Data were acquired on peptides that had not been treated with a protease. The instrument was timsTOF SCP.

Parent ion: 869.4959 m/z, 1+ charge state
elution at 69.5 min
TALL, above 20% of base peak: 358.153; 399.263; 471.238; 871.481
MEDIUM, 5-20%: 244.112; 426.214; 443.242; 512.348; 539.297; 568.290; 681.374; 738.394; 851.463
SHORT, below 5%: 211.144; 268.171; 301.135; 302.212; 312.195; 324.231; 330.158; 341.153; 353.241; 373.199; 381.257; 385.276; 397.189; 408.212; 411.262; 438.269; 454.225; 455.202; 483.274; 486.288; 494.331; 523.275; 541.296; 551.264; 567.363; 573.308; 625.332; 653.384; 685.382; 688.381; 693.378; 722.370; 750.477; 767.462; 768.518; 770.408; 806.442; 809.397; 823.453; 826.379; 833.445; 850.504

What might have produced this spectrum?
GWNIPIGL
Match probability: 99%

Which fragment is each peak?
399.263 -> y4 | 358.153 -> b3 | 471.238 -> b4 | 443.242 -> a4 | 568.290 -> b5 | 681.374 -> b6 | 512.348 -> y5 | 738.394 -> b7 | 244.112 -> b2 | 551.264 -> b5-NH3 | 330.158 -> a3 | 211.144 -> internal IP | 302.212 -> y3 | 268.171 -> internal PIG | 653.384 -> a6 | 381.257 -> y4-H2O | 438.269 -> internal NIPI | 301.135 -> internal WN | 324.231 -> internal IPI

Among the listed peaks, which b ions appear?
b2, b3, b4, b5, b6 and b7.

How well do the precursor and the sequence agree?
With a calculated m/z of 869.4880, the error comes to +9.1 ppm.

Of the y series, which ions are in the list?
y3, y4 and y5.

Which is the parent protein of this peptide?
Serotransferrin (TF, P02787), residues 146 to 153.